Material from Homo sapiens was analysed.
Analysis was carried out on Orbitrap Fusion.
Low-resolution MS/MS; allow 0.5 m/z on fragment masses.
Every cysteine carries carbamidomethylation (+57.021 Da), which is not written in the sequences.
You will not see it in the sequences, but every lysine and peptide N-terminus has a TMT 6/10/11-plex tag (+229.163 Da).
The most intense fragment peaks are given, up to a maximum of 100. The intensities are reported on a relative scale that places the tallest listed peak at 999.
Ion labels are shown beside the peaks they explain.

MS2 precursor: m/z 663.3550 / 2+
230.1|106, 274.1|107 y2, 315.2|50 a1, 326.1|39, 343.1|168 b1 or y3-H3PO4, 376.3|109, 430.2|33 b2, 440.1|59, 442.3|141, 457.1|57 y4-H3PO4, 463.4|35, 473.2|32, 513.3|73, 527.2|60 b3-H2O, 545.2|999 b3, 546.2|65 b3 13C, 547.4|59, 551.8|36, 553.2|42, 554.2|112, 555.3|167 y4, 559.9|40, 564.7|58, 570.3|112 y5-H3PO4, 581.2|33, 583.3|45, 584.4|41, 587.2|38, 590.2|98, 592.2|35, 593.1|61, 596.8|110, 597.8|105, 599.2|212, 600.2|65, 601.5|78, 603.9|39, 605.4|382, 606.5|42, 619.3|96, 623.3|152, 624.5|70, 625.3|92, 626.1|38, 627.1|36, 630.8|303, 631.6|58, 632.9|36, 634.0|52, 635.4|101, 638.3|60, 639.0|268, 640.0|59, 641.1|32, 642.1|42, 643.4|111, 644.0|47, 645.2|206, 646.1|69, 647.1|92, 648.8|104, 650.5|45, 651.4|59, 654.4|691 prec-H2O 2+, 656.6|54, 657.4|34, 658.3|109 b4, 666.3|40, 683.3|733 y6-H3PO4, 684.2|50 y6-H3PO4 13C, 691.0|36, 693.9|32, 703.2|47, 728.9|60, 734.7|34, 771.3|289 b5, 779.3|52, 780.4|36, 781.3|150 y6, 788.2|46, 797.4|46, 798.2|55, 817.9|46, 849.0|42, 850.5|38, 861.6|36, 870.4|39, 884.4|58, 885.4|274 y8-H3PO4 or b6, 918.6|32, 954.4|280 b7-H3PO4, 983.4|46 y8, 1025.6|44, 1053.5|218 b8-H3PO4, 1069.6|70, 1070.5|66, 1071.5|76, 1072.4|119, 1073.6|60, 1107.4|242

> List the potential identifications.
  ISDILNS(+79.97)VR	0.99

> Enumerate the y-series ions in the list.
y2, y4, y6 and y8.